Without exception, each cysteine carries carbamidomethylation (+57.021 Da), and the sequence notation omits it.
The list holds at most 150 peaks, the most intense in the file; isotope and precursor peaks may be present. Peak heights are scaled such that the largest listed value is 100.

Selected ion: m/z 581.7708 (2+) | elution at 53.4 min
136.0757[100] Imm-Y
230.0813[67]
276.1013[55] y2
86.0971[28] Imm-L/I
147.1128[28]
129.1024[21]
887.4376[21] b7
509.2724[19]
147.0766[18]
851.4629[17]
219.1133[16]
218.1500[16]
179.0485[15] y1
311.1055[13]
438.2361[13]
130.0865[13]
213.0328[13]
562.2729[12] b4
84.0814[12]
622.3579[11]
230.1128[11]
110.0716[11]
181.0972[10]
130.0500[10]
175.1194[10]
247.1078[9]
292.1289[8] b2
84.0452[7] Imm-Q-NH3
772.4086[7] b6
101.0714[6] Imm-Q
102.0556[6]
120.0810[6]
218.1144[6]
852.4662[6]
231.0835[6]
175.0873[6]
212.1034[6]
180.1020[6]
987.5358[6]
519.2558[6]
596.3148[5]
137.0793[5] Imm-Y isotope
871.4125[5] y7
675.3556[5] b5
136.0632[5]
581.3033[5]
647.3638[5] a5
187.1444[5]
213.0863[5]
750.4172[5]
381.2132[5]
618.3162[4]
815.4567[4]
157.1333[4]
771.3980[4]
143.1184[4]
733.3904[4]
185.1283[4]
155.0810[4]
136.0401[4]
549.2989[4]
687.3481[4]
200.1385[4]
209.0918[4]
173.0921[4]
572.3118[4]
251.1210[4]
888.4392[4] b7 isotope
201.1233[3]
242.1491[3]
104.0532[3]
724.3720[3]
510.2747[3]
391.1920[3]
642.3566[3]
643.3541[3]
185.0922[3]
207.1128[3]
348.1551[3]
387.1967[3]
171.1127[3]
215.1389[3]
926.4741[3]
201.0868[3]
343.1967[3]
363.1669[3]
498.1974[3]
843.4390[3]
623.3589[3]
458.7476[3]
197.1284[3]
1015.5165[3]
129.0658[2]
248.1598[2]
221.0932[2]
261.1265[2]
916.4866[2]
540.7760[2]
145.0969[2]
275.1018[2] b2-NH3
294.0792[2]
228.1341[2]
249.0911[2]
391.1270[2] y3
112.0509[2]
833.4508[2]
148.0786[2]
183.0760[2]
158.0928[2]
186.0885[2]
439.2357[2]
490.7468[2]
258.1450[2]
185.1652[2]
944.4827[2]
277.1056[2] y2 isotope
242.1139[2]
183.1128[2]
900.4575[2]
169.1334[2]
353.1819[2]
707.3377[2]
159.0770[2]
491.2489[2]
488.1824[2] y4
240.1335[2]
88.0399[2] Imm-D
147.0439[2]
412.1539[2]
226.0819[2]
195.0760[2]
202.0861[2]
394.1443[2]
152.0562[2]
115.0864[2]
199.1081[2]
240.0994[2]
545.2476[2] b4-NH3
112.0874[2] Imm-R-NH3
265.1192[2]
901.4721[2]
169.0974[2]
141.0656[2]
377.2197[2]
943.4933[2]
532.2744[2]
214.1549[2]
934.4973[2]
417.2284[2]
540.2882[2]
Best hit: YQNRIPDPC
Confidence: secure, 98%
Formula: C49H75N15O16S | Theoretical neutral mass: 1161.5237 Da | Precursor mass error: +2.9 ppm | Taxon: Caenorhabditis elegans | Precursor neutral mass: 1161.527 Da | Specificity: one end was not made by the enzyme | Residues whose order the peaks leave open: Y1-Q2, N3-R4

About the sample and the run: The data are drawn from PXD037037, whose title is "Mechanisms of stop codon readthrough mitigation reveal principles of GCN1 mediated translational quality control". Species in the dataset: Caenorhabditis elegans and Homo sapiens. Proteins were subjected to digestion with trypsin. Recorded with HCD fragmentation (instrument: Q Exactive HF).